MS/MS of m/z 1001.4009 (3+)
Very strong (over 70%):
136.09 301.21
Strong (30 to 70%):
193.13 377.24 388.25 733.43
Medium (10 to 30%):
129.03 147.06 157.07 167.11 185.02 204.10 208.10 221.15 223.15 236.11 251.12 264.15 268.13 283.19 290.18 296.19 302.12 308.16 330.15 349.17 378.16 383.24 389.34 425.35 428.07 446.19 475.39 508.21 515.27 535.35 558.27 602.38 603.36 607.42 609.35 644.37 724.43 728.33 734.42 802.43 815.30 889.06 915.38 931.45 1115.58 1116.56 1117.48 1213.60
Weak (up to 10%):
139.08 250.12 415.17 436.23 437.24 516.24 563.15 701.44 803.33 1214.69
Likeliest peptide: GYSYFTGSS(+79.97)PPLS(+79.97)PSTPSES(+79.97)PTFSPGK
Probability correct: 0.30
Other contenders: GYSYFTGSSPPLS(+79.97)PST(+79.97)PSES(+79.97)PTFSPGK - 0.20; GYSYFTGSSPPLS(+79.97)PS(+79.97)TPSES(+79.97)PTFSPGK - 0.15; GYSYFT(+79.97)GSSPPLS(+79.97)PSTPSES(+79.97)PTFSPGK - 0.15
Precursor neutral mass: 3001.181 Da
Ions assigned for the first candidate: 147.06 y1 +K, 204.10 y2 +G, 301.21 y3 +P, 388.25 y4 +S, 535.35 y5 +F, 268.13 y5^2+, 733.43 y7 +PT, 1116.56 y10 +SES(+79.97), 1213.60 y11 +P, 607.42 y11^2+, 701.44 y13^2+ +ST, 221.15 b2 +GY, 308.16 b3 +S, 283.19 y3-H2O, 802.43 y8-H3PO4, 931.45 y9-H3PO4, 1115.58 y11-H3PO4, 290.18 b3-H2O, 193.13 a2, 515.27 y9^2+ or b10-H3PO4^2+, 136.09 immonium Y, 389.34 y4 isotope, 734.42 y7 isotope, 1117.48 y10 isotope, 1214.69 y11 isotope

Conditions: The sample was obtained from Mus musculus. The spectra were recorded on Orbitrap Fusion Lumos. The fragment scans are low resolution (about ±0.5 m/z).